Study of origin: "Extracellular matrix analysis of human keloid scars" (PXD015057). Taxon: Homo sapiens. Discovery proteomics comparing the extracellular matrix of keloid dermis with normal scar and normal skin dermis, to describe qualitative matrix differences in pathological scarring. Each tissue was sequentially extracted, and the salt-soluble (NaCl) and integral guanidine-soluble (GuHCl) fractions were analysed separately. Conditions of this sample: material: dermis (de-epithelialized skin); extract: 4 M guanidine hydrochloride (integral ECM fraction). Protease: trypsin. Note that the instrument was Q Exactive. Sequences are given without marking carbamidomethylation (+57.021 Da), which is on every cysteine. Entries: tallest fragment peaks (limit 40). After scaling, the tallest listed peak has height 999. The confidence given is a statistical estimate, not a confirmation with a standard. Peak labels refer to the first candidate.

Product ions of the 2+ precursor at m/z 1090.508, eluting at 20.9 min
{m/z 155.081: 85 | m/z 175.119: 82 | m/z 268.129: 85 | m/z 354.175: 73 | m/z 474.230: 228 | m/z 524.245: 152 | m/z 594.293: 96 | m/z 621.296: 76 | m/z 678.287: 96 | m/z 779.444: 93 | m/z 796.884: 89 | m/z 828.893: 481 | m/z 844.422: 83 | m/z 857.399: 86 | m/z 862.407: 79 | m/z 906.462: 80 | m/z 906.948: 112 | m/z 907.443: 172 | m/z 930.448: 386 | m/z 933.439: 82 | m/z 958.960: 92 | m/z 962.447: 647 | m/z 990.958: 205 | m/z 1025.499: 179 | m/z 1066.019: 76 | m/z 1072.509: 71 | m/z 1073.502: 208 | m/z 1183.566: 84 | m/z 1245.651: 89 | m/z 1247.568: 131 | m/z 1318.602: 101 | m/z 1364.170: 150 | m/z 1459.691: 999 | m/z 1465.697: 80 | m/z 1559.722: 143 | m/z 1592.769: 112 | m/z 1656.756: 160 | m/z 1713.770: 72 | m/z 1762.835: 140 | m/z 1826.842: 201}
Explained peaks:
* 962.447 = y20++
* 828.893 = y17++
* 930.448 = y20-CH4SO++
* 474.230 = y4
* 1073.502 = b14-H2O
* 990.958 = y21++
* 1826.842 = y19
* 1025.499 = y10-CH4SO
* 1656.756 = y17
* 524.245 = b7
* 1559.722 = b19
* 1762.835 = y19-CH4SO
* 1247.568 = y12
* 1592.769 = y17-CH4SO
* 1318.602 = y13
* 678.287 = y6
* 958.960 = y21-CH4SO++
* 796.884 = y17-CH4SO++
* 857.399 = y18++
* 155.081 = int. GP
* 268.129 = int. GPP(ox)
* 1183.566 = y12-CH4SO
* 175.119 = y1
* 933.439 = b12
* 862.407 = b11
* 621.296 = b8
* 354.175 = b5
* 1713.770 = y18
Candidate: GAAGPP(ox)GPP(ox)GAAGTP(ox)GLQGM(ox)P(ox)GER
Assignment confidence: favoured, 75%